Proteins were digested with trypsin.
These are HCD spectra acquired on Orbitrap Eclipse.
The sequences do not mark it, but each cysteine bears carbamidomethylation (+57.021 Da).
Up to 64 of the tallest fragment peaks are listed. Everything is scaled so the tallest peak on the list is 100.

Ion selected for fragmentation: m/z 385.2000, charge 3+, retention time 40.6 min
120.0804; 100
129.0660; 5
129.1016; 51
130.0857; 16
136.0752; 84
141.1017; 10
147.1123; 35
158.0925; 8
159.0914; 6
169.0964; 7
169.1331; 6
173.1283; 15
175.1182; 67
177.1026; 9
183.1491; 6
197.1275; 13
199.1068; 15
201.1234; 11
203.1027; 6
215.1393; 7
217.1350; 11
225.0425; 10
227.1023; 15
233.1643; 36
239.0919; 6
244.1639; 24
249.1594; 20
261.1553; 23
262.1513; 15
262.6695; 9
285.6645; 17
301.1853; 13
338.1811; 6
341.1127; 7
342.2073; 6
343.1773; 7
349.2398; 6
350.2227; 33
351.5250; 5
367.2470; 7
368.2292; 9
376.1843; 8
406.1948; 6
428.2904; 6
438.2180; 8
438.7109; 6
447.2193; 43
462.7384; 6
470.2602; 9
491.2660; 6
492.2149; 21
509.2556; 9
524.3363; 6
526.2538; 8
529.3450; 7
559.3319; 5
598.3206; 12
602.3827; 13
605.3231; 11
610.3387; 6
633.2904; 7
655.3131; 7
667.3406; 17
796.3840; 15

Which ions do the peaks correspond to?
147.1123 [y1] | 376.1843 [y3] | 667.3406 [y5] | 796.3840 [y6] | 261.1553 [b2] | 447.2193 [b7^2+] | 129.1016 [y1-H2O] | 130.0857 [y1-NH3] | 438.2180 [b7-H2O^2+] | 438.7109 [b7-NH3^2+] | 233.1643 [a2] | 633.2904 [PEYKD internal] | 120.0804 [F immonium] | 136.0752 [Y immonium]

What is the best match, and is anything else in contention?
LFPEYKDNK
Confidence in the match: very strong

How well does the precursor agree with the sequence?
Theoretical m/z = 385.2011, thus error = -2.9 ppm.

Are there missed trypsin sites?
Uncut after K6; total 1.

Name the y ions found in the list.
y1, y3, y5 and y6.

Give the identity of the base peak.
The peak at m/z 120.0804 is assigned to F immonium, which represents the immonium ion of phenylalanine.